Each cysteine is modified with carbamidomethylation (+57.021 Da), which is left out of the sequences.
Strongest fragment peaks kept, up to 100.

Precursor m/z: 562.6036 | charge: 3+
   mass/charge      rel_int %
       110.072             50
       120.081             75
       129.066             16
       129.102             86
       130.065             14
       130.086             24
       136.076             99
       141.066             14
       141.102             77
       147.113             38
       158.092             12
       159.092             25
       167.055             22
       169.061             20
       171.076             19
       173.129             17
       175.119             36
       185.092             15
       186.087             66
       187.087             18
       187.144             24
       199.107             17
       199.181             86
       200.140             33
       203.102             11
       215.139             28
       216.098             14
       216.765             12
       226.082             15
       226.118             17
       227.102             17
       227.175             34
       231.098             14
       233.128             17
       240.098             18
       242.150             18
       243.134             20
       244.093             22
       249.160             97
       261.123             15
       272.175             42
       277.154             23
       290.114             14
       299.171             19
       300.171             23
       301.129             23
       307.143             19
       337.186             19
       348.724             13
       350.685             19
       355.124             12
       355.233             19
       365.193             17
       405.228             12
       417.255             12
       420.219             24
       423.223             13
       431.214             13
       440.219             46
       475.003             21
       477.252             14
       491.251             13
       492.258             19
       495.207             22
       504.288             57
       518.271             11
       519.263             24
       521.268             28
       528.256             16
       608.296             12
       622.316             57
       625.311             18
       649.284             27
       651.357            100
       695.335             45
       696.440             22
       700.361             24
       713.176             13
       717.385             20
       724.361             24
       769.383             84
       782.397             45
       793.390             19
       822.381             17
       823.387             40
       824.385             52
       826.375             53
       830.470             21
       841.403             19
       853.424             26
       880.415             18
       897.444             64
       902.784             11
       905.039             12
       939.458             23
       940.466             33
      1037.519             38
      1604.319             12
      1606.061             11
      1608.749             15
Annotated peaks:
m/z 120.081: immonium F
m/z 136.076: immonium Y
m/z 158.092: y1-NH3
m/z 175.119: y1
m/z 249.160: a2
m/z 277.154: b2
m/z 417.255: y2
m/z 504.288: y3
m/z 519.263: y8++
m/z 649.284: b5
m/z 651.357: y4
m/z 782.397: y5
m/z 940.466: y7
m/z 1037.519: y8
Suggested sequence: YIENEPSAMFSK[GG]R 0.99
Chemical formula: C73H112N20O24S
Share of listed intensity explained: 24%
Bonds covered: 8 of 12
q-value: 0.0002
From protein: Uncharacterized protein (A0A0F7SFN9)
Protein positions: 38-50
Protein's organism: Phaffia rhodozyma
Order not fixed by the main ion series: Y1-I2, E3-E5, S7-A8

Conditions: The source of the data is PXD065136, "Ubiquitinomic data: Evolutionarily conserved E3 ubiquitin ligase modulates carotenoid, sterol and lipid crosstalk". Sample organism: Phaffia rhodozyma. Conditions of this sample: strain: CBS 6938; genotype: wild type; material: cells; time: 12 h culture; extract: K-ε-GG ubiquitin remnant peptide enrichment. Enzyme: trypsin. Which instrument and fragmentation? Q Exactive HF-X and HCD.